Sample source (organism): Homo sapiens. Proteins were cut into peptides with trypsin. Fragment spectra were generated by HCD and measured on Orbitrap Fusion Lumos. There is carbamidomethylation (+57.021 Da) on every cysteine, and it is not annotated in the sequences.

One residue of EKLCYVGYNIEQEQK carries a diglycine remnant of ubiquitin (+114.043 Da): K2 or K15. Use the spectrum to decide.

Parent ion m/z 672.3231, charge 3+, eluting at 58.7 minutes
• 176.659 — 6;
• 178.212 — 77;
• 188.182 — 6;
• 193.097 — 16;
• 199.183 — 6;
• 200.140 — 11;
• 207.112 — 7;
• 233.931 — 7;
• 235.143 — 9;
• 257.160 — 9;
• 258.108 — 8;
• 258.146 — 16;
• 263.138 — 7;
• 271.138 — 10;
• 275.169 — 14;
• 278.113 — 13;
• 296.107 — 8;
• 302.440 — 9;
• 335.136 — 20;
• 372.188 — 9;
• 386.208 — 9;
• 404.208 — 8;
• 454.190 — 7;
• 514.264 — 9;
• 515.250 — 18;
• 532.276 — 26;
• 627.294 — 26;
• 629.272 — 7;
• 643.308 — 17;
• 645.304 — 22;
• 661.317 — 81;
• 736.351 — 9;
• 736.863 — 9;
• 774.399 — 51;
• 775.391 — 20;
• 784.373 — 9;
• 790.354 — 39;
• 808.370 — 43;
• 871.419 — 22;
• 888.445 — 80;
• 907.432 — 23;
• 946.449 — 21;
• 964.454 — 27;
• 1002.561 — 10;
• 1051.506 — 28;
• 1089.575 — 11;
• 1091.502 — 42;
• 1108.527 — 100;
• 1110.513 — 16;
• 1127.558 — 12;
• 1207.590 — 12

A modification at K2 accounts for y6 at 774.399, b5 at 808.370 and y9 at 1108.527, whereas one at K15 does not. The modification is assigned to K2: EK(gg)LCYVGYNIEQEQK.

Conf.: confident, 99%
Interpreted peaks: int. YV-CO = 235.143; y2-H2O = 257.160; int. EQ = 258.108; y2-NH3 = 258.146; int. YV = 263.138; y2 = 275.169; int. YN = 278.113; int. GYN = 335.136; b2 = 372.188; y3-H2O = 386.208; y3 = 404.208; y4-H2O = 514.264; y4-NH3 = 515.250; y4 = 532.276; b4-H2O = 627.294; y5-H2O = 643.308; b4 = 645.304; y5 = 661.317; y6 = 774.399; b5-H2O = 790.354; b5 = 808.370; y7-NH3 = 871.419; y7 = 888.445; b6 = 907.432; b7-H2O = 946.449; b7 = 964.454; y8 = 1051.506; y9-NH3 = 1091.502; y9 = 1108.527; y10 = 1207.590